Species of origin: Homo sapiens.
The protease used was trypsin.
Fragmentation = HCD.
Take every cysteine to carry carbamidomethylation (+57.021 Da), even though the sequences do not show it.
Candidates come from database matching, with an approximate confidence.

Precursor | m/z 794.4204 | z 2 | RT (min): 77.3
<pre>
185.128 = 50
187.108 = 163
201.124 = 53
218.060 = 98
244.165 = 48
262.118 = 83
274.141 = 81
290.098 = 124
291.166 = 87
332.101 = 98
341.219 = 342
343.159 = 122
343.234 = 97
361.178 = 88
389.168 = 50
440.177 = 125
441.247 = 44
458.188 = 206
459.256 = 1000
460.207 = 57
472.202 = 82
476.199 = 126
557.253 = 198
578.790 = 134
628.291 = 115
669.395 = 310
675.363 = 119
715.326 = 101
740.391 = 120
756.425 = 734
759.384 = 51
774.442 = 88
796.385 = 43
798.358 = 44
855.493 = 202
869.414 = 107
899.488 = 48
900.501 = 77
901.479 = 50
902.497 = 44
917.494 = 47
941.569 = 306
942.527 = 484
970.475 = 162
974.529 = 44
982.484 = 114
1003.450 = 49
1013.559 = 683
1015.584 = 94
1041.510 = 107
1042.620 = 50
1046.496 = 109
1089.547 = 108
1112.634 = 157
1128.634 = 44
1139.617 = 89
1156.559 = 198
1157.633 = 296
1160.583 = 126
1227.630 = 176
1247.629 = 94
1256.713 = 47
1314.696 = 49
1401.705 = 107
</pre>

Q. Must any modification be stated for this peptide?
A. Yes, specifically deamidation on N5.

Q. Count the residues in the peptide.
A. A total of 17 residues.

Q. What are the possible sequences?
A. SVSSN(+0.98)VASVSPIPAGSK [confident]

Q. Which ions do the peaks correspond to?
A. b2+ = 187.108; b3+ = 274.141; SSN(+0.98) internal = 290.098; y3+ = 291.166; b4-H2O+ = 343.159; b4+ = 361.178; VSSN(+0.98) internal = 389.168; y5-H2O+ = 441.247; b5-H2O+ = 458.188; y5+ = 459.256; b5+ = 476.199; b6-H2O+ = 557.253; b7-H2O+ = 628.291; y7+ = 669.395; b8-H2O+ = 715.326; y8+ = 756.425; y9+ = 855.493; y10+ = 942.527; y11+ = 1013.559; y12+ = 1112.634; y14+ = 1314.696; y15+ = 1401.705

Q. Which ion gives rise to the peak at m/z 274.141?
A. The annotation at m/z 274.141 is b3+, which stands for the first 3 residues (SVS), charge 1+.